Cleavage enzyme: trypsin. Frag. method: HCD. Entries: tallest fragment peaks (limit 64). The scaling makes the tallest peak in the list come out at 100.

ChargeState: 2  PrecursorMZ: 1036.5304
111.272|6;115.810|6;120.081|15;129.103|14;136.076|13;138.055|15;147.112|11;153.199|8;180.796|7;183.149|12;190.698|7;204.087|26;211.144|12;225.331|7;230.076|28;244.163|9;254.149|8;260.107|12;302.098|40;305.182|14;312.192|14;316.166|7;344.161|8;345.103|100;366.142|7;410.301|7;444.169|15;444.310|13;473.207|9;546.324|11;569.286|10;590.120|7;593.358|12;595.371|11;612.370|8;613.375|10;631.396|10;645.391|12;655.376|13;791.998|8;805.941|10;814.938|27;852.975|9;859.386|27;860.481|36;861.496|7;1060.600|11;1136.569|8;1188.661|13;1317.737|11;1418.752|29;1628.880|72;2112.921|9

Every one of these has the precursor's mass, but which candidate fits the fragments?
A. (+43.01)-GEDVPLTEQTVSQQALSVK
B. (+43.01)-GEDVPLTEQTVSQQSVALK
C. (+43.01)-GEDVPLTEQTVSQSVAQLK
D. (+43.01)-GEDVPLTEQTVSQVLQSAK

It's D: (+43.01)-GEDVPLTEQTVSQVLQSAK.

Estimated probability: 0.99
Identified fragments: 345.103 = b(3); 1628.880 = y(15); 860.481 = y(8); 1418.752 = y(13); 230.076 = b(2); 814.938 = y(15)^2+; 444.169 = b(4); 312.192 = internal-PLT; 305.182 = y(3); 129.103 = y(1)-18; 1188.661 = y(11); 211.144 = internal-PL; 183.149 = internal-PL-28; 645.391 = y(6); 147.112 = y(1); 546.324 = y(5); 1060.600 = y(10); 805.941 = y(15)-18^2+